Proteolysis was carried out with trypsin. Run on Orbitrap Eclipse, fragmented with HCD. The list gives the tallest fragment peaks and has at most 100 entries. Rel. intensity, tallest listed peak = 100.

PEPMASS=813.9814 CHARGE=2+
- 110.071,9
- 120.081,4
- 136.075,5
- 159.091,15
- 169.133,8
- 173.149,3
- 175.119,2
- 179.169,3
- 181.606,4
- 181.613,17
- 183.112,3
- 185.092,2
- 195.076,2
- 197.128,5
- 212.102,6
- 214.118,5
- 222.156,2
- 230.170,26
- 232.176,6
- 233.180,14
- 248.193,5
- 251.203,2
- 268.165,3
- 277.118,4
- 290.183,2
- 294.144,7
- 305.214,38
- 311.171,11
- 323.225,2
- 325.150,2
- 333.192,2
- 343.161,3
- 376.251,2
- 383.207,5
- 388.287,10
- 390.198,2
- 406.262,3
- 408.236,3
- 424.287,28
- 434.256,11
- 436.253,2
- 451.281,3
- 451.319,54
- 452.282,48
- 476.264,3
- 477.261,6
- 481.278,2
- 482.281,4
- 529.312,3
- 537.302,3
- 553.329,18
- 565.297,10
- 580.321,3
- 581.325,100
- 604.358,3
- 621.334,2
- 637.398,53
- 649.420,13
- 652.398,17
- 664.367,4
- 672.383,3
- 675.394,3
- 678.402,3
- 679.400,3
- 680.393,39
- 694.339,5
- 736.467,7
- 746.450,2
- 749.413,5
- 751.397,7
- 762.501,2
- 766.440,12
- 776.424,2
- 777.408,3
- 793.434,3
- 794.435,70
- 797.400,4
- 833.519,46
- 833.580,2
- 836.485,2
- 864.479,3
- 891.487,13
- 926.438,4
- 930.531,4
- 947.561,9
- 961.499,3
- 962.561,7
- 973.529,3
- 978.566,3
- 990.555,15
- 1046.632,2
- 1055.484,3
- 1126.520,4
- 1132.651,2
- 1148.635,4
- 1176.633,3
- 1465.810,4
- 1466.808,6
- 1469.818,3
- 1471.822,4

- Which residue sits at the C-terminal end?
  K = lysine.

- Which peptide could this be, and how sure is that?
  [+304.2071]-FEVNPVWK[+304.2071]
Match probability: 99%
Other contenders: -

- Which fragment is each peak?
  120.08 imm F, 159.09 imm W, 169.13 int(PV-CO), 197.13 int(PV), 212.10 int(NP), 214.12 int(VN), 305.21 tag ion, 311.17 int(VNP), 325.15 int(EVN-H2O), 343.16 int(EVN), 383.21 int(PVW), 424.29 a1, 451.32 y1, 452.28 b1, 553.33 a2, 581.33 b2, 637.40 y2, 652.40 a3, 680.39 b3, 736.47 y3, 766.44 a4, 776.42 b4-H2O, 777.41 b4-NH3, 794.44 b4, 833.52 y4, 891.49 b5, 930.53 y5-NH3, 947.56 y5, 962.56 a6, 973.53 b6-NH3, 990.56 b6, 1046.63 y6, 1148.64 a7, 1176.63 b7
Another precursor seems to contribute: [+304.2071]-EMVSLLPTK[+304.2071], charge 2, m/z 813.49; its peaks: 565.30 b2, 649.42 y3, 664.37 b3, 751.40 b4, 762.50 y4, 864.48 b5